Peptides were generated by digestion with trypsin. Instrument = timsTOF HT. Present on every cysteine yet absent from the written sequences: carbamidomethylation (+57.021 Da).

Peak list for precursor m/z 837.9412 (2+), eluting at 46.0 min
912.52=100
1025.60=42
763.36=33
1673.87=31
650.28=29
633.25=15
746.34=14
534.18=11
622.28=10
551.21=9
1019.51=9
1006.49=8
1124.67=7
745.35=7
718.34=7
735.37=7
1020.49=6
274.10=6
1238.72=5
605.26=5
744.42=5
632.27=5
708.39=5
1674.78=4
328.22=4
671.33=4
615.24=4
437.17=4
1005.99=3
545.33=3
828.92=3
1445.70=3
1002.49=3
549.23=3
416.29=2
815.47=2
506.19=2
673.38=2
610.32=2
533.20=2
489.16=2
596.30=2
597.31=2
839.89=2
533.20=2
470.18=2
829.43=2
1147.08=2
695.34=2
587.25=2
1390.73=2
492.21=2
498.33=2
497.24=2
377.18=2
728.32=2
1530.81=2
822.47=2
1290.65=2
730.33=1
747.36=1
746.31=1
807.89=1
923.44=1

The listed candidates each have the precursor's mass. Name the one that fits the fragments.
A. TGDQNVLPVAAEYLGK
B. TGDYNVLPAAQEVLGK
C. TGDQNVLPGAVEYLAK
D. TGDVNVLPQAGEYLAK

Answer: B

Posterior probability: 99%
Peaks accounted for: 912.52 [y(9)] | 1025.60 [y(10)] | 763.36 [b(7)] | 650.28 [b(6)] | 633.25 [b(6)-NH3] | 746.34 [b(7)-NH3] | 534.18 [b(5)-NH3] | 622.28 [a(6)] | 551.21 [b(5)] | 1124.67 [y(11)] | 745.35 [b(7)-H2O] | 735.37 [a(7)] | 274.10 [b(3)] | 1238.72 [y(12)] | 744.42 [y(7)] | 632.27 [b(6)-H2O] | 437.17 [b(4)] | 545.33 [y(5)] | 828.92 [prec-H2O^2] | 1002.49 [b(10)] | 416.29 [y(4)] | 815.47 [y(8)] | 673.38 [y(6)] | 596.30 [internal PAAQEV] | 533.20 [b(5)-H2O] | 829.43 [prec-NH3^2] | 492.21 [internal DYNV] | 497.24 [internal PAAQE] | 377.18 [internal YNV]